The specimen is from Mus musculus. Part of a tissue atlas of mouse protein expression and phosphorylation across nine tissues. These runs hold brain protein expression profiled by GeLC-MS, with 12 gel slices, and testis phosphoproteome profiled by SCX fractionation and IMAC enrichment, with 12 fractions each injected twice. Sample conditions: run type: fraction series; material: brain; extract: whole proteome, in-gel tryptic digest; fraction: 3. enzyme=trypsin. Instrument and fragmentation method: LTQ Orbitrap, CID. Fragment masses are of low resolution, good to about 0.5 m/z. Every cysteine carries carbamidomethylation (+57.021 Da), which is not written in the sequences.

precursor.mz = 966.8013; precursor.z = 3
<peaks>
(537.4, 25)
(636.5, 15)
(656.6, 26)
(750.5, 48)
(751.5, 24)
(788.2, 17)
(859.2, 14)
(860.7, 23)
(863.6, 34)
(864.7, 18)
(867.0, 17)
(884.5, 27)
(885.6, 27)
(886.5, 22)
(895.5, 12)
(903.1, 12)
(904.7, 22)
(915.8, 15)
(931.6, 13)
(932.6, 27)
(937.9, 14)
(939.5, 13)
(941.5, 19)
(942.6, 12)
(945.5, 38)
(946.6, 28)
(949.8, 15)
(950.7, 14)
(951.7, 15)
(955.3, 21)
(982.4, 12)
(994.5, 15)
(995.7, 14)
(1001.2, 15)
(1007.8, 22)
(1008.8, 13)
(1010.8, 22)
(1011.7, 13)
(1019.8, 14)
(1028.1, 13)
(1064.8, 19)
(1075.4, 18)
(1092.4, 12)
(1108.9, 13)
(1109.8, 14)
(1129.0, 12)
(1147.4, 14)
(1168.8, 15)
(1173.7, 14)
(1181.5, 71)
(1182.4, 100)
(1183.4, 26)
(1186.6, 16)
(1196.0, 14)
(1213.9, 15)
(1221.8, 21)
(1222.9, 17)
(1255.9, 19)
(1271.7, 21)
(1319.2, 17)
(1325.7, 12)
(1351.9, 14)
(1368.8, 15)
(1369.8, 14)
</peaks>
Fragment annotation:
mz,ion
537.4,y4+
636.5,y5+ +V
750.5,y6+ +N
863.6,y7+ +L
1010.8,y8+ +F
1007.8,y17++
1064.8,y18++ +N
1221.8,y22++
1368.8,b13+
1181.5,b22++
751.5,y6+ isotope
864.7,y7+ isotope
1011.7,y8+ isotope
1369.8,b13+ isotope
Match: MLIVADGANPWSISSCDAFLNVFQSR (fairly high)
Modifications: only the fixed ones; Molecular formula: C128H196N34O39S2; Calculated monoisotopic mass: 2897.3840 Da; Precursor mass error: -0.7 ppm; Intensity explained: 28%; Backbone bonds with an ion: 9 of 25; Source protein: Disco-interacting protein 2 homolog A (Dip2a, Q8BWT5); Protein positions: 583-608; Species: Mus musculus; Precursor neutral mass: 2897.382 Da